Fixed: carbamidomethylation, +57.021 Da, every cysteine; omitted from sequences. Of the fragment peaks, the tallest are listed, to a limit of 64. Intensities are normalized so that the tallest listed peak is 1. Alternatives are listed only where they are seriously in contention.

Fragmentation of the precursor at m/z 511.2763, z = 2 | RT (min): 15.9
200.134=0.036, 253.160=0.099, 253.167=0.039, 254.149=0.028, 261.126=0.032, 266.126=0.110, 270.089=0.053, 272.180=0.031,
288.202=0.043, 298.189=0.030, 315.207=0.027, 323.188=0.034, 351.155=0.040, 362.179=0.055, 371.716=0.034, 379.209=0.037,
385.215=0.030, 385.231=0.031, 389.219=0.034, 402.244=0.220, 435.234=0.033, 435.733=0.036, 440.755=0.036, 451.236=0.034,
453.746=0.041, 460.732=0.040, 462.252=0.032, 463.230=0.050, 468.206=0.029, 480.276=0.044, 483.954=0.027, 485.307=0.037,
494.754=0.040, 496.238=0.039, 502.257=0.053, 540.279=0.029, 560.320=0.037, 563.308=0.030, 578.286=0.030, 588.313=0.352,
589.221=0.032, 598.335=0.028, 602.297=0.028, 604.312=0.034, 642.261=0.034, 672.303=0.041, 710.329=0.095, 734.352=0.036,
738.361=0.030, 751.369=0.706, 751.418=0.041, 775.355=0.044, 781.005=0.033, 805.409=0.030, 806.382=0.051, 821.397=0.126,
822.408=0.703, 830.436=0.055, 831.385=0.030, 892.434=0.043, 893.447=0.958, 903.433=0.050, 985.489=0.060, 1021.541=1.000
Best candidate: KAAYADNLR
Estimated probability: 0.99
Other contenders: none
Chemical formula: C44H72N14O14
Theoretical neutral mass: 1020.5352 Da
Precursor error: +2.7 ppm
Explained intensity: 65%
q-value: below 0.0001
Source protein: Uncharacterized protein (CCNA_02025, A0A0H3C9M9)
Protein positions: 11-19
Observed mass: 1020.538 Da
Ion assignments:
1021.541,prec
893.447,y8
751.369,y6
822.408,y7
588.313,y5
402.244,y3
288.202,y2
253.167,b3-H2O
734.352,b7
385.215,y3-NH3
254.149,b3-NH3
602.297,b6-H2O

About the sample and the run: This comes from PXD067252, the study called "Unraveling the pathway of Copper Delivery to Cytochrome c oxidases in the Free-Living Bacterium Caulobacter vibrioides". The sample analysed here came from Caulobacter vibrioides NA1000. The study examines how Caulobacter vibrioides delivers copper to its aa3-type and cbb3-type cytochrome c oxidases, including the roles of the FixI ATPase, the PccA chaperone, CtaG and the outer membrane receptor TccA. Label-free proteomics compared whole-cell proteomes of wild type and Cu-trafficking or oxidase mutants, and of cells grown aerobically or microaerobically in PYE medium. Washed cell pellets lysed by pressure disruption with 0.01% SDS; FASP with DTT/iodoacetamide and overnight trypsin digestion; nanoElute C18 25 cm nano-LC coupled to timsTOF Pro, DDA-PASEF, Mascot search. Conditions of this sample: strain: NA1000; material: whole cells. Digestion: trypsin. Data acquired on timsTOF Pro.